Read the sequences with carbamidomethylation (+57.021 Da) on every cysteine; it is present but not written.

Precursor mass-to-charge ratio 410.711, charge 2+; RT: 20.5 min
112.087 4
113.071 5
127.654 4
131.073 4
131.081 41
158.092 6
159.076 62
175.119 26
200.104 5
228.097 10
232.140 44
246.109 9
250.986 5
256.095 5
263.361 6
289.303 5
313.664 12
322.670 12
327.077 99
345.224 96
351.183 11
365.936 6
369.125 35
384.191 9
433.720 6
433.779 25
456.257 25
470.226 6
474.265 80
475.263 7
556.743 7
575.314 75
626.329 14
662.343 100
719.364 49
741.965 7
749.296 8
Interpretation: TGSTEIGR
Est. probability: 0.99
Modified residues: none
Protein match: Aldehyde dehydrogenase, mitochondrial (ALDH2, P05091)
Species: Homo sapiens
Observed mass: 819.407 Da
Order taken from the database: none
Labelled peaks:
112.087,imm(R-NH3)
131.081,a2
158.092,y1-NH3
159.076,b2
175.119,y1
228.097,b3-H2O
232.140,y2
246.109,b3
322.670,y6-H2O++
345.224,y3
351.183,y7-H2O++
456.257,y4-H2O
474.265,y4
575.314,y5
662.343,y6
719.364,y7

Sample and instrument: The sample analysed here came from Homo sapiens. The data were collected using HCD fragmentation.